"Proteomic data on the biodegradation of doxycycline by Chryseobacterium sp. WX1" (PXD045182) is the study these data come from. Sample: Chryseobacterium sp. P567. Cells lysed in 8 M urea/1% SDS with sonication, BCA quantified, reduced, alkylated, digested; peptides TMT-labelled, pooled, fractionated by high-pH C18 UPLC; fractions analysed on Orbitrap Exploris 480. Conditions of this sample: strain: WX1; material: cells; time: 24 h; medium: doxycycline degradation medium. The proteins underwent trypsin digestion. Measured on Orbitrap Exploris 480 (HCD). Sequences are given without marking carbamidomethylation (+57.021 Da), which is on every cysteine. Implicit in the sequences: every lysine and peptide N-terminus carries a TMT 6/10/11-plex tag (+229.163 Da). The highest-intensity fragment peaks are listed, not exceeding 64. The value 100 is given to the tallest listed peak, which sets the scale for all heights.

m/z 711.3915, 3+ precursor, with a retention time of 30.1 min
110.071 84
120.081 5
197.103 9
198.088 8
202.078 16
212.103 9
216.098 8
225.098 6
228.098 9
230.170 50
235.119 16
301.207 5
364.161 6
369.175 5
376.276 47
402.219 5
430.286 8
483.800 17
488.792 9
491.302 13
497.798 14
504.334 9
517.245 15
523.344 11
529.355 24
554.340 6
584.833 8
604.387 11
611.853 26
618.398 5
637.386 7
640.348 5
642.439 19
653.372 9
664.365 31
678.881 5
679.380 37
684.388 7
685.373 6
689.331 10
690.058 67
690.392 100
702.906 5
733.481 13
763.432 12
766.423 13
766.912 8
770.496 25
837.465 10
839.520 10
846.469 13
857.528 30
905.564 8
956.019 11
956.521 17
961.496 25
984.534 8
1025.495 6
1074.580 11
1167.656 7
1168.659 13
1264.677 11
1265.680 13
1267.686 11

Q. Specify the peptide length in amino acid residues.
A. Peptide length = 14 residues.

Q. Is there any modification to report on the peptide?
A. Yes, modified as follows: oxidation on M10.

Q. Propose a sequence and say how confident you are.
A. SIVLQSHLDM[Oxidation]VCQK
Confidence: near certain, 99%
Also possible: none in contention

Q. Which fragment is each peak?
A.
  110.071 immonium H
  230.170 cleaved tag
  376.276 y1
  430.286 b2
  488.792 b7-H2O²⁺
  497.798 b7²⁺
  504.334 y2
  529.355 b3
  554.340 b8²⁺
  611.853 b9²⁺
  642.439 b4
  664.365 y3
  685.373 b10²⁺
  690.058 precursor-CH4SO³⁺
  690.392 precursor-CH4SO³⁺ M+1
  763.432 y4
  770.496 b5
  839.520 b6-H2O
  846.469 y5-CH4SO
  857.528 b6
  961.496 y6-CH4SO
  1025.495 y6
  1074.580 y7-CH4SO

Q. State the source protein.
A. Cytosol non-specific dipeptidase (EG352_20125, A0AAD1DXF7, Chryseobacterium indologenes), residues 69 to 82 (other genes whose proteins hold it: 1).